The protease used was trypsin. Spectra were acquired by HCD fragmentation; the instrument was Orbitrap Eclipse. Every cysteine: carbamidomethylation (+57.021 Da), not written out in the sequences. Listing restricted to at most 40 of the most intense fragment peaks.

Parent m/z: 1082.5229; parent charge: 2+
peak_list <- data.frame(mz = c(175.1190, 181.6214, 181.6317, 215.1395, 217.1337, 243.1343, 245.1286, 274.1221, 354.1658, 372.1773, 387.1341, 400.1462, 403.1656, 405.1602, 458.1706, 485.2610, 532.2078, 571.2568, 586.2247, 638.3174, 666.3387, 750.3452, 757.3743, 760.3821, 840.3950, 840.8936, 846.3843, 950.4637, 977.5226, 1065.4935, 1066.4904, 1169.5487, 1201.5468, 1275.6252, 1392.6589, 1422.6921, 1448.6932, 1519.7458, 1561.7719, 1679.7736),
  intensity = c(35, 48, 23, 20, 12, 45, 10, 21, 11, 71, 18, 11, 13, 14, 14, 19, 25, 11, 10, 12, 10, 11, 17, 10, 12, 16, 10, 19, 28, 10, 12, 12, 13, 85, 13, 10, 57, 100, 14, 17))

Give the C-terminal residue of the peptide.
K = lysine.

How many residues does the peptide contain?
It has 18 residues.

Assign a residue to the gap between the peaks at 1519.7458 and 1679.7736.
The gap comes to 160.0278. The residue that fits is cysteine (C) with carbamidomethylation, residue mass 160.0306.

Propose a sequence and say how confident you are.
#1 IEELCPFPLDSLQQEMSK: 99%

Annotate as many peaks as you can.
- 1519.75: y13
- 1275.63: y11
- 372.18: b3
- 243.13: b2
- 532.21: internal-EELC
- 274.12: internal-LC
- 215.14: a2
- 485.26: b4
- 950.46: y8
- 1679.77: y14
- 840.89: y14++ iso1
- 405.16: internal-CPF
- 403.17: internal-ELC
- 217.13: internal-PF-CO
- 1066.49: y9 iso1
- 840.40: y14++
- 638.32: y11++
- 750.35: y6
- 354.17: b3-H2O
- 245.13: internal-PF
- 1065.49: y9
- 1422.69: y12
- 760.38: y13++
Probably mixed in: DSQSWIGGNNEPLTGFTWR/2 at m/z 1083.01, with y1 175.12, y5 666.34, y8 977.52, y13 1448.69, y14 1561.77